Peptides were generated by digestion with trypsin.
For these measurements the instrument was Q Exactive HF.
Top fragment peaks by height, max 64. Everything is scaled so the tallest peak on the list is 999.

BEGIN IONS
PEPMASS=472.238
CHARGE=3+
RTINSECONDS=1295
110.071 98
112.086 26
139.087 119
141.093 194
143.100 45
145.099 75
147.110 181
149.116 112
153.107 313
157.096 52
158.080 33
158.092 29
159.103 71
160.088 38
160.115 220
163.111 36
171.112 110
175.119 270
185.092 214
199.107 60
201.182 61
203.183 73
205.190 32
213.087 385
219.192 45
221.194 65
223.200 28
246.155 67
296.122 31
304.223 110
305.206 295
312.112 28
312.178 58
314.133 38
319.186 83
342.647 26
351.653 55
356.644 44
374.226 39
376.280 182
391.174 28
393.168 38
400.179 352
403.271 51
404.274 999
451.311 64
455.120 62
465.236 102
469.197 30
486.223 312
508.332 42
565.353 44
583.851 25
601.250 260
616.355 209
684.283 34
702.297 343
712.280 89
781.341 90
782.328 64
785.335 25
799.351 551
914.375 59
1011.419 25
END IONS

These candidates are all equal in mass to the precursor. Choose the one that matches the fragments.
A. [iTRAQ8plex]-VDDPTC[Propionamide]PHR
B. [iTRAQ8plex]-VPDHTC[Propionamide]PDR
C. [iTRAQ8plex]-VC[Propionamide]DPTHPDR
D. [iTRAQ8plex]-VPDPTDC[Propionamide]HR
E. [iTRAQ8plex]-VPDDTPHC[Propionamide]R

Pick D, [iTRAQ8plex]-VPDPTDC[Propionamide]HR. The matched b and y ions number 4 for A, 7 for B, 3 for C, 11 for D and 8 for E.

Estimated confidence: 90%
Peak assignments:
y1 175.119
y2 312.178
y3 486.223
y4 601.250
y5 702.297
y5^2 351.653
y6 799.351
y6^2 400.179
y7 914.375
y8 1011.419
b3 616.355
y1-NH3 158.092
y3-NH3 469.197
y5-H2O 684.283
y5-H2O^2 342.647
y6-H2O 781.341
y6-NH3 782.328
y6-H2O^2 391.174
int(PT-CO) 171.112
int(PD-CO) 185.092
int(PT) 199.107
int(PD) 213.087
int(DPT-H2O) 296.122
int(C[Propionamide]H) 312.112
int(DPT) 314.133
immonium H 110.071
immonium R-NH3 112.086